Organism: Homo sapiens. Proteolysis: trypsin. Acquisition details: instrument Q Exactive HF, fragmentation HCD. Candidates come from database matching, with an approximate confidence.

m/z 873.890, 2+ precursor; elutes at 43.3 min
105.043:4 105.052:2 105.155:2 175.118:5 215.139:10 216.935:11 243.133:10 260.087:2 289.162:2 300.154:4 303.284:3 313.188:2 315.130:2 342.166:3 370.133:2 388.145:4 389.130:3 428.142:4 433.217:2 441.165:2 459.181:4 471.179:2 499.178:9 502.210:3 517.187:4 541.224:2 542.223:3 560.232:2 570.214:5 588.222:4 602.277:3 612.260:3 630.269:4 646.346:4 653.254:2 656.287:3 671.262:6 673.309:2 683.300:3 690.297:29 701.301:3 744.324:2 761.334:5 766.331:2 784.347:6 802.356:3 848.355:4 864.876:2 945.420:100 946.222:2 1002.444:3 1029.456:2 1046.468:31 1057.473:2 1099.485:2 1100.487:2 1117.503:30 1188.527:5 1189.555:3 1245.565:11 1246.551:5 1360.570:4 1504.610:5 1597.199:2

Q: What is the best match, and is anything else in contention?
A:
1. IEGSN(deam)GAATPSAPC(cam)GSGGR [confident, 99%]

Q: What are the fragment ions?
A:
175.118,y1
215.139,a2
243.133,b2
260.087,internal-GSN(deam)
289.162,y3
300.154,b3
315.130,internal-N(deam)GAA
389.130,internal-EGSN(deam)
433.217,y5
502.210,b5
541.224,b6-18
602.277,a7
612.260,b7-18
630.269,b7
673.309,a8
683.300,b8-18
690.297,y7
701.301,b8
744.324,y17-17^2+
761.334,y8
784.347,b9-18
802.356,b9
848.355,y9
864.876,precursor-18^2+
945.420,y10
1029.456,y11-17
1046.468,y11
1057.473,b12
1099.485,y12-18
1100.487,y12-17
1117.503,y12
1188.527,y13
1245.565,y14
1360.570,y15

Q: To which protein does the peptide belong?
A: SRC kinase signaling inhibitor 1 (SRCIN1, Q9C0H9), residues 601 to 619.